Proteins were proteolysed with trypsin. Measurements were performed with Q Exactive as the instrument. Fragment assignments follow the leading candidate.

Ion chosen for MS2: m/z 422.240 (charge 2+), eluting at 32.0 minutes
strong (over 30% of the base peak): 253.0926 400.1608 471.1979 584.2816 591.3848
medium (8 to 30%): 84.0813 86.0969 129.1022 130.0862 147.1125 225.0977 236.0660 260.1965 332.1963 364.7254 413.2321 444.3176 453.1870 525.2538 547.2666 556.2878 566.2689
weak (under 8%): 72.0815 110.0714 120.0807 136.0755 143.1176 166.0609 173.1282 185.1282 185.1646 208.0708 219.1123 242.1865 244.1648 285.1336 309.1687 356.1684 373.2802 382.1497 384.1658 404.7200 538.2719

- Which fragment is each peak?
  147.11 -> y1+ +K; 260.20 -> y2+ +L; 373.28 -> y3+ +I; 444.32 -> y4+ +A; 591.38 -> y5+ +F; 364.73 -> y6++ +H; 253.09 -> b2+ +DH; 400.16 -> b3+ +F; 471.20 -> b4+ +A; 584.28 -> b5+ +I; 129.10 -> y1-H2O+; 130.09 -> y1-NH3+; 242.19 -> y2-H2O+; 382.15 -> b3-H2O+; 453.19 -> b4-H2O+; 566.27 -> b5-H2O+; 225.10 -> a2+; 556.29 -> a5+; 413.23 -> precursor-H2O++; 185.13 -> int AI; 219.11 -> int FA; 285.13 -> int HF; 332.20 -> int FAI; 356.17 -> int HFA; 84.08 -> Imm-K-NH3; 86.10 -> Imm-L/I; 110.07 -> Imm-H; 120.08 -> Imm-F

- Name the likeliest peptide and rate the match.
  DHFAILK
Chance of being right: 0.99
Other contenders: n/a